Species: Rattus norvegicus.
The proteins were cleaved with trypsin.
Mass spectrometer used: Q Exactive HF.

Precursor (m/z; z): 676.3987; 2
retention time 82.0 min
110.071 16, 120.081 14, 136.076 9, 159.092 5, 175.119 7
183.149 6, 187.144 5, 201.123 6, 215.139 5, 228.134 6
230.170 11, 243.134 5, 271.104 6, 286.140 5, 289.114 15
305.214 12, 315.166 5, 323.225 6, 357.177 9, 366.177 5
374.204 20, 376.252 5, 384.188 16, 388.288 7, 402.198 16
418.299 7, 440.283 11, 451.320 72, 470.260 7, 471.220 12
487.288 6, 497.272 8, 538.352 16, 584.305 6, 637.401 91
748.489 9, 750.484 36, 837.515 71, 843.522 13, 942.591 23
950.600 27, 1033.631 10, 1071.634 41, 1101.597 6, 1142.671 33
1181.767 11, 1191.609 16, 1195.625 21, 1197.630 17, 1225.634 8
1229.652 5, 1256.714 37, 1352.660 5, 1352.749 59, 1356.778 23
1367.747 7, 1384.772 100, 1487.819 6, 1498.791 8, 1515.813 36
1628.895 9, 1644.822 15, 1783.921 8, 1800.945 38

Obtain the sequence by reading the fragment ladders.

The 2+ precursor ion, m/z 676.3987, has neutral mass 1350.783 Da.

We read the y series from the C-terminus, starting from water plus a proton (19.018):
y1 451.320: +432.302 = K(+304.21)
y2 637.401: +186.081 = W
y3 750.484: +113.083 = L/I
y4 837.515: +87.031 = S
y5 950.600: +113.085 = L/I
Interval from the last y ion to the full peptide (MH+): 401.19 = residues left unassigned

b ladder, starting at 1.007 for a proton, read from the N-terminus:
b 289.114: +288.107 = tentatively C(+57.02) + Q, order unknown
b 402.198: +113.084 = L/I

From these steps alone: [288.107]LLSLWK[TMTpro]. L is written for L/I.

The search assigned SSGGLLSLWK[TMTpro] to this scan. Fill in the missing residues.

SSGG weighs 288.107, for the gap of 288.107.
Its calculated mass is 1350.783 Da, and the precursor gives 1350.783.

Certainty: 99%
Peak annotations:
159.092	imm W
228.134	int(GGL)
271.104	b4-H2O
289.114	b4
305.214	tag ion
315.166	int(SGGL)
374.204	a5
384.188	b5-H2O
402.198	b5
451.320	y1
497.272	b6-H2O
584.305	b7-H2O
637.401	y2
750.484	y3
837.515	y4
950.600	y5